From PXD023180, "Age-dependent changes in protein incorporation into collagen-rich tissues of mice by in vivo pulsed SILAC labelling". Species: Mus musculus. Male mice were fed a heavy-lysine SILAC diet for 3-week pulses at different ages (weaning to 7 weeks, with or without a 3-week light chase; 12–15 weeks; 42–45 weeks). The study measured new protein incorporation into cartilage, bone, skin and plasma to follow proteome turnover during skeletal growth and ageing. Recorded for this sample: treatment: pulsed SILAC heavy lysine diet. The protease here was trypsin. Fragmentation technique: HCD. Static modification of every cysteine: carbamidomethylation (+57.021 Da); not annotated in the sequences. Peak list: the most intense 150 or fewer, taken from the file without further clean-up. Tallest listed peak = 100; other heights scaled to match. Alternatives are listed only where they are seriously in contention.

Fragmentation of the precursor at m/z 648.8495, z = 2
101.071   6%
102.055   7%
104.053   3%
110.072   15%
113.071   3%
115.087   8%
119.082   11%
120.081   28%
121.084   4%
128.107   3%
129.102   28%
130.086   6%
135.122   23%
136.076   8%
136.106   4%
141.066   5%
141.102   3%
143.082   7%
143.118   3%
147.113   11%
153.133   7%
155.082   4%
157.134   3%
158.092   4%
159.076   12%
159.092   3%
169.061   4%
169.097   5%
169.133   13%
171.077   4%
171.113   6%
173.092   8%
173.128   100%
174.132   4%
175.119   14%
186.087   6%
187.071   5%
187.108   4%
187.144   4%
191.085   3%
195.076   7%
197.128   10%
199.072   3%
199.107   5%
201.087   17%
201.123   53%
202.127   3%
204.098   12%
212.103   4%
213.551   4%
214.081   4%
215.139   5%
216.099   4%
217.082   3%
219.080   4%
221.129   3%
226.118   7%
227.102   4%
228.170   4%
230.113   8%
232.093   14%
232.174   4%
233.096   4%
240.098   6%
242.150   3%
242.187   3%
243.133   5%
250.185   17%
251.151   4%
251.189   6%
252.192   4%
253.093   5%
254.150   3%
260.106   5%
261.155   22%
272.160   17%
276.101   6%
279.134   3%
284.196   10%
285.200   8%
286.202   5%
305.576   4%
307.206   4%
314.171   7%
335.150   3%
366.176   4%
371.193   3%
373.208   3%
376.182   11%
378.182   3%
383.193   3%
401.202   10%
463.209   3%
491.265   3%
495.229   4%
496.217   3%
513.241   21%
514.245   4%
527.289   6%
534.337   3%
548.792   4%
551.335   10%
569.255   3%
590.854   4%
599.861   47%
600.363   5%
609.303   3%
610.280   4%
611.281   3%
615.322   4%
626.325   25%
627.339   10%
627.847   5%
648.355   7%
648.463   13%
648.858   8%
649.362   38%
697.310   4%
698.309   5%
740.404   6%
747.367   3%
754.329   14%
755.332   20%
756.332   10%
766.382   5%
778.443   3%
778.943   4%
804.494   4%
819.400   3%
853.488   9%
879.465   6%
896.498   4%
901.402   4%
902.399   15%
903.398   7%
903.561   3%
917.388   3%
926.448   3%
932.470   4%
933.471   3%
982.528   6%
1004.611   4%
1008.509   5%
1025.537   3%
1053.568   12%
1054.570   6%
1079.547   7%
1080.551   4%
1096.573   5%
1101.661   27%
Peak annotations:
102.055,imm E
110.072,imm H
129.102,y_1-H2O
130.086,y_1-NH3
147.113,y_1
173.128,a_2
174.132,a_2 iso1
201.123,b_2
202.127,b_2 iso1
254.150,b_3-H2O
261.155,y_2
272.160,b_3
314.171,internal LAE
366.176,internal IHD
373.208,a_4
376.182,y_3
383.193,b_4-H2O
401.202,b_4
495.229,y_4-H2O
496.217,y_4-NH3
513.241,y_4
514.245,y_4 iso1
548.792,y_9++
609.303,y_5-NH3
626.325,y_5
766.382,y_6-NH3
879.465,y_7-NH3
896.498,y_7
1008.509,y_8-NH3
1025.537,y_8
1079.547,y_9-NH3
1080.551,y_9-NH3 iso1
1096.573,y_9
Possible sequences: {"SLAELR(cit)IHDNK": "probable, 90%"}
Modifications: citrullination on R6; Chemical formula: C55H93N17O19; Monoisotopic mass: 1295.6834 Da; Matched intensity: 33%; Observed mass: 1295.684 Da; Order not fixed by the main ion series: S1-L2, L5-R6